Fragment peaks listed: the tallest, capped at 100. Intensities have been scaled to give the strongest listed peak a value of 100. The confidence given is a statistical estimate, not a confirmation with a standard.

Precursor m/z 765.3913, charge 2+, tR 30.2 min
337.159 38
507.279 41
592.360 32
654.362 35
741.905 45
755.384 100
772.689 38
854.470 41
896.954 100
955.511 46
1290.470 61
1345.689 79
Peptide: PSTSTTTSIFTSATK
Certainty: 90%
PTMs: none
Chemical formula: C65H108N16O26
Monoisotopic mass: 1528.7621 Da
Explained intensity: 32%
Cleavages seen: 4 of 14
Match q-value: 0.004
Neutral mass: 1528.768 Da
Peak annotations:
* 507.28 = y5
* 854.47 = y8
* 955.51 = y9
* 1345.69 = y13

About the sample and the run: The sample was prepared from Arabidopsis thaliana. Protease: trypsin. Note that the instrument was Q Exactive.